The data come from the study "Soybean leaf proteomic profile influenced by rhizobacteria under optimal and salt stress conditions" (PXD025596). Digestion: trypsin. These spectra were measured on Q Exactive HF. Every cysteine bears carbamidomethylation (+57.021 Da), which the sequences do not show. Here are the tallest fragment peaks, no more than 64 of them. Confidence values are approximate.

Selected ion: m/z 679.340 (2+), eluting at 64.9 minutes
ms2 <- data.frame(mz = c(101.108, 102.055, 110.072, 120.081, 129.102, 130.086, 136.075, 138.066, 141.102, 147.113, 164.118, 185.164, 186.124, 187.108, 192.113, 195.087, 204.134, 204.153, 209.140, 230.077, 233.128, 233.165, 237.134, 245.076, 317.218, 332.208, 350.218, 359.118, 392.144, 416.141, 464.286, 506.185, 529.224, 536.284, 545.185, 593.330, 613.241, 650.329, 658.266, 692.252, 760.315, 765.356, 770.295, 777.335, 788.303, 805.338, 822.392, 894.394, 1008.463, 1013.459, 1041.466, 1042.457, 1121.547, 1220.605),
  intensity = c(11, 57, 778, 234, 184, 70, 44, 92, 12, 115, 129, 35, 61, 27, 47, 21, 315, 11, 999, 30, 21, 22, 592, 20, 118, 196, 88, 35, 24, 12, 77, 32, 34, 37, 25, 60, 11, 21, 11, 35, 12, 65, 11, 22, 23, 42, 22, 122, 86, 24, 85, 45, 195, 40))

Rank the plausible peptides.
HVIGENDEFIGK, 99%

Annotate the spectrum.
[(147.113, "y1"), (204.134, "y2"), (317.218, "y3"), (464.286, "y4"), (593.330, "y5"), (822.392, "y7"), (1008.463, "y9"), (1121.547, "y10"), (1220.605, "y11"), (237.134, "b2"), (350.218, "b3"), (536.284, "b5"), (650.329, "b6"), (765.356, "b7"), (894.394, "b8"), (1041.466, "b9"), (129.102, "y1-H2O"), (130.086, "y1-NH3"), (186.124, "y2-H2O"), (187.108, "y2-NH3"), (332.208, "b3-H2O"), (209.140, "a2"), (230.077, "internal-ND"), (245.076, "internal-DE"), (359.118, "internal-END"), (392.144, "internal-DEF"), (416.141, "internal-GEND"), (506.185, "internal-NDEF"), (101.108, "imm K"), (102.055, "imm E"), (110.072, "imm H"), (120.081, "imm F")]